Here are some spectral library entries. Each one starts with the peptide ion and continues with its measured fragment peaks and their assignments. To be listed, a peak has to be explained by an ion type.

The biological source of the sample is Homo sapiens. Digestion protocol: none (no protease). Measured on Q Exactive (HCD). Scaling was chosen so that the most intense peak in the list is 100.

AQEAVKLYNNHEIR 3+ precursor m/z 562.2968
175.119	30	y1+
183.076	60	b2-NH3+
200.103	87	b2+
201.087	22	internal EA
228.170	18	internal VK
288.203	36	y2+
329.145	20	b3+
382.692	14	y6-H2O++
529.769	68	y8++
554.300	79	y4+
556.619	17	precursor-NH3+++
585.306	17	y9-NH3++
593.819	64	y9++
643.353	26	y10++
678.872	48	y11++
734.387	40	y12-H2O++
743.393	100	y12++
782.389	33	y6+
798.905	27	y13-NH3++
945.453	72	y7+
1058.536	58	y8+
1186.629	22	y9+
Chance of being right: 0.99

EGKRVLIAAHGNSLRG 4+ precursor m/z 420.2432
185.128	7	internal IA
185.165	23	internal VL-CO
199.180	65	internal LI-CO
213.160	7	internal VL
227.132	8	b4-H2O++
227.175	12	internal LI
280.140	6	internal AAH
333.208	17	b6-H2O++
370.693	48	y7++
406.212	13	y8++
415.740	100	precursor-H2O++++
415.991	93	precursor-NH3++++
432.256	19	y4+
441.731	36	y9++
453.256	9	b4-H2O+
455.268	7	y13+++
460.787	12	b9-H2O++
498.270	31	y10++
516.974	12	y15+++
546.299	26	y5+
552.325	7	b5-H2O+
603.320	81	y6+
665.409	10	b6-H2O+
740.380	10	y7+
811.420	6	y8+
Chance of being right: 0.99

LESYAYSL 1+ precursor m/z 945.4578
136.075	73	immonium Y
201.123	10	y2-H2O+
215.139	17	a2+
219.134	30	y2+
243.134	66	b2+
304.129	28	internal SYA-H2O
322.140	100	internal SYA
330.166	60	b3+
362.134	36	internal ESY-H2O
364.186	11	y3-H2O+
380.145	22	internal ESY
382.197	18	y3+
398.171	17	internal YAY
435.223	26	y4-H2O+
451.182	50	internal ESYA
465.234	16	a4+
475.218	26	b4-H2O+
485.202	22	internal SYAY
493.229	14	b4+
536.271	25	a5+
546.255	25	b5-H2O+
564.266	33	b5+
598.289	9	y5-H2O+
699.334	10	a6+
709.319	10	b6-H2O+
727.330	9	b6+
Chance of being right: 0.99

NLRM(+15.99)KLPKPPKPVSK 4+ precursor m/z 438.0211
200.139	26	a2+
215.637	68	y4++
234.145	54	y2+
323.208	86	internal PKP
326.543	11	y9+++
330.187	14	b5++
333.214	13	y3+
376.737	68	y7++
377.723	27	b6-H2O++
386.729	57	b6++
412.256	14	y4-H2O+
422.020	26	precursor-CH4SO++++
422.271	22	precursor-CH4SO++++ 13C
430.266	84	y4+
432.238	13	internal RM(+15.99)K
433.763	15	precursor-NH3++++
434.014	15	precursor-NH3++++ 13C
440.605	14	b11+++
489.310	32	y9++
499.301	11	b8++
548.355	26	internal PKPPK
595.368	19	b5-CH4SO+
642.337	13	b5-NH3+
655.414	24	y6+
659.364	30	b5+
660.399	11	b11++
752.466	100	y7+
772.451	15	b6+
933.595	11	b8-CH4SO+
Chance of being right: 0.99